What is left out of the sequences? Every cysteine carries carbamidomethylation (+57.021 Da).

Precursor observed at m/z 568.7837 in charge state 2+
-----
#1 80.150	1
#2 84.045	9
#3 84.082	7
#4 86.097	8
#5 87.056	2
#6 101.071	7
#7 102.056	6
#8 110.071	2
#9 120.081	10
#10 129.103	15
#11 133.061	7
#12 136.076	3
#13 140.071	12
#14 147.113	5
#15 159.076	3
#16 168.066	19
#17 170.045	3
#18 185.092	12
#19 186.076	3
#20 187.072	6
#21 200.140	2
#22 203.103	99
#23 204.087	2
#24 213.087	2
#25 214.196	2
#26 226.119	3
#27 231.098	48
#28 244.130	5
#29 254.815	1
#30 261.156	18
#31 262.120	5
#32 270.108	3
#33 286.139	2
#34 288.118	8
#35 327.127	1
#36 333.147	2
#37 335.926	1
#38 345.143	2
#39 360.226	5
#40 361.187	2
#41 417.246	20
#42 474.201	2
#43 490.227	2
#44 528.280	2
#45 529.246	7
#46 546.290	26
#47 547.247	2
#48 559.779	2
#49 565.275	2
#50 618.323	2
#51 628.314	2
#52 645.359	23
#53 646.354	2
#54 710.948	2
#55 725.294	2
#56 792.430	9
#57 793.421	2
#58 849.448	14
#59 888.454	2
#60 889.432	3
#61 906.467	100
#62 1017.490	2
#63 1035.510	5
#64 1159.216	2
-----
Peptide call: TEGGFVEGVNK (99%)
Modifications: none
Mass error: +1.7 ppm
Explained intensity: 80%
Organism: Homo sapiens
Neutral mass: 1135.553 Da
Residues whose order the peaks leave open: none
Ion assignments: y1 at 147.113; y2 at 261.156; y3 at 360.226; y4 at 417.246; y5 at 546.290; y6 at 645.359; y7 at 792.430; y8 at 849.448; y9 at 906.467; y10 at 1035.510; b2 at 231.098; b3 at 288.118; b4 at 345.143; y1-H2O at 129.103; y2-NH3 at 244.130; y5-H2O at 528.280; y9-H2O at 888.454; y9-NH3 at 889.432; y10-H2O at 1017.490; b2-H2O at 213.087; b3-H2O at 270.108; b4-H2O at 327.127; b5-H2O at 474.201; a2 at 203.103; prec-H2O++ at 559.779; int(EG-CO) at 159.076; int(EG) at 187.072; int(GGF) at 262.120; int(VEG) at 286.139; int(GGFV) at 361.187; imm E-H2O at 84.045; imm K-NH3 at 84.082; imm N at 87.056; imm E at 102.056; imm F at 120.081

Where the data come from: Material from Homo sapiens was analysed. Sample conditions: material: breast milk. Note that fragmentation was by HCD.